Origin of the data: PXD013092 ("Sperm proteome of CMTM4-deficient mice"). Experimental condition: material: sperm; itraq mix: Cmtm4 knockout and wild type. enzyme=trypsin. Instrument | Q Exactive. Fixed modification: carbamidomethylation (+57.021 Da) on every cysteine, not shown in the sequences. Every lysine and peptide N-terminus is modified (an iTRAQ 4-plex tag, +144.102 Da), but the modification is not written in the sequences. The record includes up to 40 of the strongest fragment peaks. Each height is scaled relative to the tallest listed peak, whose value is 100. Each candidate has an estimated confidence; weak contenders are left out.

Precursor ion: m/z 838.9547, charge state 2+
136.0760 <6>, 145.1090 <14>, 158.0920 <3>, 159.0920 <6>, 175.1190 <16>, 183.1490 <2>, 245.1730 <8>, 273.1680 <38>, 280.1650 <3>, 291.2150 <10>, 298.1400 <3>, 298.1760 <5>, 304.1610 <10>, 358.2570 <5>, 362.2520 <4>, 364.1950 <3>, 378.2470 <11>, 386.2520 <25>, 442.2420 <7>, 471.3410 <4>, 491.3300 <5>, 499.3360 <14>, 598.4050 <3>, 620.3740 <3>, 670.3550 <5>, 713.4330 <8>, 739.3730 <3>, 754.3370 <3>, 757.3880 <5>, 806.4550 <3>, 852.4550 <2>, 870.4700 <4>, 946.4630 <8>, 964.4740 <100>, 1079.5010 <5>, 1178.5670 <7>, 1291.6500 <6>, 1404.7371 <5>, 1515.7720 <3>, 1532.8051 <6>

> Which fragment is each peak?
y1 (175.1190); y2 (304.1610); y6 (754.3370); y8 (964.4740); y9 (1079.5010); y10 (1178.5670); y11 (1291.6500); y12 (1404.7371); b1 (273.1680); b2 (386.2520); b3 (499.3360); b4 (598.4050); b5 (713.4330); y1-NH3 (158.0920); y8-H2O (946.4630); a1 (245.1730); a2 (358.2570); a3 (471.3410); internal-PLS-H2O (280.1650); internal-PLS (298.1760); tag ion (145.1090)

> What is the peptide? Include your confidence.
1. QIIVDPLSFSEER - 0.99

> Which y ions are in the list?
y1, y2, y6, y8, y9, y10, y11 and y12.

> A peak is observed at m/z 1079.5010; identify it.
Peak at m/z 1079.5010, assigned y9: the last 9 residues (DPLSFSEER), charge 1+.

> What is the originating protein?
Catenin alpha-1 (Ctnna1, P26231), residues 288 to 300.